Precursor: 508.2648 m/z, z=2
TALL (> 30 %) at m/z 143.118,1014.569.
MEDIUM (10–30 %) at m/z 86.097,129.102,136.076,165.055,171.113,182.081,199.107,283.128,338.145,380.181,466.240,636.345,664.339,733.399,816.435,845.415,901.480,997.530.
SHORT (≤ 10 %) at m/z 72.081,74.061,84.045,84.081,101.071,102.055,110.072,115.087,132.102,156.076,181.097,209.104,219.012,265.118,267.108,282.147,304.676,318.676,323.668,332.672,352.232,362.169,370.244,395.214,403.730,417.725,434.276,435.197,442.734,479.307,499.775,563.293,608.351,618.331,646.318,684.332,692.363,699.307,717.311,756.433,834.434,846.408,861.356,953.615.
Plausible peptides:
1) GLKAHEPTY (99%)
PTMs: none
Monoisotopic mass: 1014.5134 Da
Mass error: +1.6 ppm
Matched intensity: 59%
Bond coverage: 5 of 8
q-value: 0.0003
Protein match: Filamin-A (FLNA, P21333)
Position in protein: 783-791
Protein's organism: Homo sapiens
What each peak is: 143.118 = a2 | 636.345 = b6 | 136.076 = Imm-Y | 182.081 = y1 | 380.181 = y3 | 283.128 = y2 | 199.107 = int. PT | 171.113 = b2 | 86.097 = Imm-L/I | 338.145 = int. AHE | 733.399 = b7 | 466.240 = int. KAHE | 816.435 = b8-18 | 845.415 = y7 | 84.081 = Imm-K-17 | 209.104 = int. AH | 608.351 = a6 | 267.108 = int. HE | 110.072 = Imm-H | 618.331 = b6-18 | 417.725 = b8(2+) | 84.045 = Imm-E-18 | 352.232 = b4-18 | 318.676 = b6(2+) | 370.244 = b4 | 74.061 = Imm-T | 102.055 = Imm-E | 181.097 = int. PT-18 | 435.197 = int. AHEP | 265.118 = y2-18 | 699.307 = y6-18 | 362.169 = y3-18

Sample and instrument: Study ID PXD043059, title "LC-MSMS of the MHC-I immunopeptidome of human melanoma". The origin of the sample is Homo sapiens. Experimental condition: extract: MHC class I immunoprecipitated peptides. Prep note: protease digestion skipped. These spectra were measured on orbitrap.